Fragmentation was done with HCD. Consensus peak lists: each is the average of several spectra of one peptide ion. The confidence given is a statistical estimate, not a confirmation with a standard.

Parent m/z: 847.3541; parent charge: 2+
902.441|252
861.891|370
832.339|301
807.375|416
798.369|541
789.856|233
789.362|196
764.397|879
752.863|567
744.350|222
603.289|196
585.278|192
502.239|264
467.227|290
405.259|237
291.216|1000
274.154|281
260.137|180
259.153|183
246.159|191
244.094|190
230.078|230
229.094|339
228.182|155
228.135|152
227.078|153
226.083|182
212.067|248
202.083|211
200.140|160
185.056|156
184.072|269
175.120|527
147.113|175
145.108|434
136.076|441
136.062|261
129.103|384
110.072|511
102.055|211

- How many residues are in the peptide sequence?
  12 amino acid residues.

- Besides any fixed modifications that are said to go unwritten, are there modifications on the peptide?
  Yes, it has an iTRAQ 4-plex tag on the N-terminus, carbamidomethylation on C5 and phosphorylation on S6.

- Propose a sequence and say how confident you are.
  {"(itraq4)-ENNTC(cam)S(ph)PSIYER": "98%"}

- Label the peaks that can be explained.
  764.40 y6 | 798.37 precursor-H3PO4 2+ | 175.12 y1 | 136.08 Imm-Y | 145.11 whole tag | 832.34 b6-H3PO4 | 467.23 y3 | 274.15 b1 | 502.24 b3 | 102.06 Imm-E | 603.29 b4 | 585.28 b4-H2O | 246.16 a1

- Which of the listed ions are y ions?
  y1, y3 and y6.

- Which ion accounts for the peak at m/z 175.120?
  m/z 175.120 = y1; the last residue (R), charge 1+.

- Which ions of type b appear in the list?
  b1, b3 and b4.